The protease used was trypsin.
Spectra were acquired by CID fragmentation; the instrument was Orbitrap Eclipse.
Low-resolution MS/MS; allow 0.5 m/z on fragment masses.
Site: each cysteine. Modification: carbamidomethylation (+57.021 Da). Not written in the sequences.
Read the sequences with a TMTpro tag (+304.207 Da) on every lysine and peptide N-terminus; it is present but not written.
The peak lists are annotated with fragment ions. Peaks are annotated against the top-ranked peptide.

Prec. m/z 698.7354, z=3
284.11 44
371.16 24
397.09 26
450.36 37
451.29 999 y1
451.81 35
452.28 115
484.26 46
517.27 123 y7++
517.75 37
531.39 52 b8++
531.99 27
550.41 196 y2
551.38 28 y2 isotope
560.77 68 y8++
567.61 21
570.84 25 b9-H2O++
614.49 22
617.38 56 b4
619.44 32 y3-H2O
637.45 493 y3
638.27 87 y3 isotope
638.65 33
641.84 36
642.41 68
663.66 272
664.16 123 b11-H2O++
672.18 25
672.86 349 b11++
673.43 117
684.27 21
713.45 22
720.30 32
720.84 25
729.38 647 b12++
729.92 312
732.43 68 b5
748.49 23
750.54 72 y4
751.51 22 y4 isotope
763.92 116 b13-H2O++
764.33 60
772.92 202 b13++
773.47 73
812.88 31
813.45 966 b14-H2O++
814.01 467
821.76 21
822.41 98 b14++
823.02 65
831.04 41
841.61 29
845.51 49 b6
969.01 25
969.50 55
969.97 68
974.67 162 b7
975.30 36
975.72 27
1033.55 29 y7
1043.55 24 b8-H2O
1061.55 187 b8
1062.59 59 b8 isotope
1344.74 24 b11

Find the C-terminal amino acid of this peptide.
Lysine, written K.

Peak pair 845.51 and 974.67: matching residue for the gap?
The gap comes to 129.16. The residue that fits is glutamate (E), residue mass 129.04.

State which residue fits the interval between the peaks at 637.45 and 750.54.
A residue mass of 113.08, that of leucine or isoleucine (L/I), matches the observed gap of 113.09.

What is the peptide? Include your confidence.
GGVVDLESPDAISVK - high